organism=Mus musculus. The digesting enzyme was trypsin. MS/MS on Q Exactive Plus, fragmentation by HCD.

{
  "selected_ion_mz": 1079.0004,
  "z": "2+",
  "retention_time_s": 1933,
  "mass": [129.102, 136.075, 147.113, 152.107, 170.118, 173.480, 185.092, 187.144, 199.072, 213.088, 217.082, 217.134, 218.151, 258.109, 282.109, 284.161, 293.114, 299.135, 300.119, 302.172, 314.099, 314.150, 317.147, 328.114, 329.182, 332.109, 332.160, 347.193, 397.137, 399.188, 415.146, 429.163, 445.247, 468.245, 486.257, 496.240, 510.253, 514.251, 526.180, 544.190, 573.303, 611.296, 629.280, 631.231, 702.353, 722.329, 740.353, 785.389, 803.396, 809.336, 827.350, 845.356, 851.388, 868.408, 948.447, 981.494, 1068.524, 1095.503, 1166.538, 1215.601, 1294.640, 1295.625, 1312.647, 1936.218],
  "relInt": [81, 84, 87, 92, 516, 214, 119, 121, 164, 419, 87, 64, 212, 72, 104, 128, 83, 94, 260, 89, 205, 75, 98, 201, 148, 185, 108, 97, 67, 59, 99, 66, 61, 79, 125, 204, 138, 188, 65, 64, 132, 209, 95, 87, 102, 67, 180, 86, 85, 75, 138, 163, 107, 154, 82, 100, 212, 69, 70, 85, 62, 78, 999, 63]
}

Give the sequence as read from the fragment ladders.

Precursor m/z = 1079.0004, charge = 2+, neutral mass = 2155.986 Da.

y series, read from the C-terminus, beginning at water plus a proton (19.018):
y1 147.113: +128.095 = K
y2 218.151: +71.038 = A
y3 347.193: +129.042 = E
y4 510.253: +163.060 = Y
y5 611.296: +101.043 = T
y6 740.353: +129.057 = E
y7 868.408: +128.055 = Q
y8 981.494: +113.086 = L/I
y9 1068.524: +87.030 = S
y10 1215.601: +147.077 = F
y11 1312.647: +97.046 = P
The gap from the last y ion to the whole peptide (MH+) is 844.35, which corresponds to an open gap

b ions: N-terminus first, starting mass one proton (1.007):
b2 217.082: +216.075 = a gap, perhaps D + T, or E + S
b3 332.109: +115.027 = D
b4 429.163: +97.054 = P
b5 544.190: +115.027 = D
b6 631.231: +87.041 = S
b ion 845.356: +214.125 = a gap, perhaps L/I + T

From these steps alone: (216.075 Da)DPDS(214.125 Da)PFSLQETYEAK. Leu and Ile weigh the same, so both are written L.

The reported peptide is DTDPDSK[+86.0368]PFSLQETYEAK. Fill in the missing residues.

DT weighs 216.075, for the gap of 216.075.
K[+86.0368] weighs 214.132, for the gap of 214.125.
The whole peptide comes to 2155.980 Da, against 2155.986 measured.

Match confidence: probable
Assigned peaks: y1 147.113, y2 218.151, y3 347.193, y4 510.253, y5 611.296, y6 740.353, y7 868.408, y8 981.494, y9 1068.524, y10 1215.601, y11 1312.647, b2 217.082, b3 332.109, b4 429.163, b5 544.190, b6 631.231, b7 845.356, y1-H2O 129.102, y3-H2O 329.182, y6-H2O 722.329, y7-NH3 851.388, y11-H2O 1294.640, y11-NH3 1295.625, b2-H2O 199.072, b3-H2O 314.099, b5-H2O 526.180, b7-H2O 827.350, int DP-CO 185.092, int DP 213.088, int QE 258.109, int PDS-H2O 282.109, int SK[+86.0368]-H2O 284.161, int YE 293.114, int PDS 300.119, int SK[+86.0368] 302.172, int PFS-H2O 314.150, int DPD 328.114, int PFS 332.160, int DPDS 415.146, int PFSL 445.247, int PDSK[+86.0368] 514.251, int PFSLQ 573.303, int PFSLQE 702.353, Y immonium 136.075